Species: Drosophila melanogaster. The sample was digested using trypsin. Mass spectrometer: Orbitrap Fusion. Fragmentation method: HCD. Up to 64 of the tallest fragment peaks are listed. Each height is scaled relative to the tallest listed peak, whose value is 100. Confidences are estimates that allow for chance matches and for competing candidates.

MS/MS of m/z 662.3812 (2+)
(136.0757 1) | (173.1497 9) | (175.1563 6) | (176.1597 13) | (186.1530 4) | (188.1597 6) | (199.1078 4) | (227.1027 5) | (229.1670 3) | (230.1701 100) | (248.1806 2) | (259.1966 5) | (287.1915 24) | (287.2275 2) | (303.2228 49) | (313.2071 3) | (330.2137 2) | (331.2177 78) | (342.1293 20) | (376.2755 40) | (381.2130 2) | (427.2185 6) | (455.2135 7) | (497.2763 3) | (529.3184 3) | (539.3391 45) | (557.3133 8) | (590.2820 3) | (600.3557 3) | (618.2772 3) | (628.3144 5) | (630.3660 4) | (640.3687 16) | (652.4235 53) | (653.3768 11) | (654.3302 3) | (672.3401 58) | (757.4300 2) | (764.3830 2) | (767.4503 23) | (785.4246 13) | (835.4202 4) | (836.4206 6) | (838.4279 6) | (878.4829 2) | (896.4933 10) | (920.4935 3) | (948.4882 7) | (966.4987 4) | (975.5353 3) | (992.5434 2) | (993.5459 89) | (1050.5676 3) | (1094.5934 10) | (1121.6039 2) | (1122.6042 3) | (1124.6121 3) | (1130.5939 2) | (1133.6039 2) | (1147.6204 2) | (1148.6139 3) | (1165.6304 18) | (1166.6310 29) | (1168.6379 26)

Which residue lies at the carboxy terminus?
Lysine, K.

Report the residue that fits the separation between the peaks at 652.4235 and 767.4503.
The residue mass of aspartate (D) is 115.0269, which matches the gap of 115.0268.

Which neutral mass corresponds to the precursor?
With 1.00728 as the proton mass, (m/z − 1.00728) × 2 = 1322.748 Da.

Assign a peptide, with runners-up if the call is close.
1. (tmt)-TPEDIYK(tmt): 0.99

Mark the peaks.
immonium Y (136.0757); int PE-CO (199.1078); int PE (227.1027); cleaved tag (230.1701); a1 (303.2228); b1 (331.2177); int PED (342.1293); y1 (376.2755); int PEDI (455.2135); y6(2+) (497.2763); a3 (529.3184); y2 (539.3391); b3 (557.3133); int PEDIY (618.2772); y3 (652.4235); precursor-H2O(2+) (653.3768); b4-H2O (654.3302); b4 (672.3401); a5 (757.4300); y4 (767.4503); b5 (785.4246); y5-H2O (878.4829); y5 (896.4933); a6 (920.4935); b6 (948.4882); y6-H2O (975.5353); y6 (993.5459)